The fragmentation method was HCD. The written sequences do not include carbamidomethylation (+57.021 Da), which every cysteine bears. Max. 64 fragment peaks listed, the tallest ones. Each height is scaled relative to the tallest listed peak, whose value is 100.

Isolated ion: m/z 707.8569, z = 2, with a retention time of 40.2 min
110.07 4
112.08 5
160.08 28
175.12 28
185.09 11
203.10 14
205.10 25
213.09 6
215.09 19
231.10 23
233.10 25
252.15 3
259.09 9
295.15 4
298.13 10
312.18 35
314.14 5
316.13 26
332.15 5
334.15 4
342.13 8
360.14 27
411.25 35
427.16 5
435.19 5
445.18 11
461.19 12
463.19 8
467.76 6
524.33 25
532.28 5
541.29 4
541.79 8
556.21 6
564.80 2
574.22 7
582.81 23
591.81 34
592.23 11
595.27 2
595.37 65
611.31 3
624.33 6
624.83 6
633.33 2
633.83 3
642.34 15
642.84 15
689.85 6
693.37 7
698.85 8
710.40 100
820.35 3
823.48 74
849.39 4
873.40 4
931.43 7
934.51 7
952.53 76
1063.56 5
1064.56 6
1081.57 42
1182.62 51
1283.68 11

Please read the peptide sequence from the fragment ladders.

The precursor at m/z 707.8569 with charge 2+ has a neutral mass of 1413.699 Da.

From a start of water plus a proton (19.018), the y ions read from the C-terminal end:
y1 175.12: +156.10 = R
y2 312.18: +137.06 = H
y3 411.25: +99.07 = V
y4 524.33: +113.08 = L/I
y5 595.37: +71.04 = A
y6 710.40: +115.03 = D
y7 823.48: +113.08 = L/I
y8 952.53: +129.05 = E
y9 1081.57: +129.04 = E
y10 1182.62: +101.05 = T
y11 1283.68: +101.06 = T
Final y -> MH+: 131.03 = M

The b series is read from the N-terminus and starts from a proton (1.007):
b2 233.10: +232.09 = possibly M + T
b3 334.15: +101.05 = T
b4 463.19: +129.04 = E
b5 592.23: +129.04 = E
b7 820.35: +228.12 = possibly D + L/I, or E + V

The peptide matched here is MTTEEIDALVHR; its mass is calculated as 1413.692 Da. Caveat: nothing in these steps tells L from I.

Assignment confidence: confident, 99%
Peak identities: y1 175.12 | y2 312.18 | y3 411.25 | y4 524.33 | y5 595.37 | y6 710.40 | y7 823.48 | y8 952.53 | y9 1081.57 | y9²⁺ 541.29 | y10 1182.62 | y10²⁺ 591.81 | y11 1283.68 | y11²⁺ 642.34 | b2 233.10 | b3 334.15 | b4 463.19 | b5 592.23 | b7 820.35 | y2-NH3 295.15 | y6-NH3 693.37 | y8-H2O 934.51 | y8-H2O²⁺ 467.76 | y9-H2O 1063.56 | y9-H2O²⁺ 532.28 | y10-H2O²⁺ 582.81 | y11-H2O²⁺ 633.33 | y11-NH3²⁺ 633.83 | b2-H2O 215.09 | b3-H2O 316.13 | b4-H2O 445.18 | b5-H2O 574.22 | a2 205.10 | a4 435.19 | p-H2O²⁺ 698.85 | internal TT-H2O 185.09 | internal TT 203.10 | internal TE-H2O 213.09 | internal TE 231.10 | internal EE 259.09 | internal TTE-H2O 314.14 | internal TTE 332.15 | internal TEE-H2O 342.13 | internal TEE 360.14 | internal TTEE 461.19 | immonium H 110.07 | y11²⁺ 13C 642.84 | y9-H2O 13C 1064.56